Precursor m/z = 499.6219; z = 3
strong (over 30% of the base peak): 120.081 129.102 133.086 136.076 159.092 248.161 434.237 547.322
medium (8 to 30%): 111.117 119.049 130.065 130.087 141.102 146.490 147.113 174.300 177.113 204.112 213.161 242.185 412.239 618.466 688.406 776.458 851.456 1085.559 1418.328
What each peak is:
| m/z | ion |
|---|---|
| 147.113 | y1 +K |
| 248.161 | y2 +T |
| 434.237 | y3 +W |
| 547.322 | y4 +L |
| 1085.559 | y8 |
| 688.406 | b6 |
| 851.456 | b7 +Y |
| 129.102 | y1-H2O |
| 130.087 | y1-NH3 |
| 213.161 | int. VL |
| 242.185 | int. LK |
| 120.081 | imm F |
| 136.076 | imm Y |
| 159.092 | imm W |
Putative IDs:
- LGLKEFYVLWTK (99%)
PTMs: none
Calculated monoisotopic mass: 1495.8439 Da
Intensity explained: 71%
Protein's organism: Canis lupus

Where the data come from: Species sampled: Canis lupus familiaris. The sample: strain: MDCK; material: cells; genotype: FLAG-tagged ASK1 stable expression with tetracycline-inducible Scrib shRNA; extract: biotin switch, anti-FLAG immunoprecipitation of ASK1, trypsin digest. Digestion: trypsin. The instrument was Q Exactive.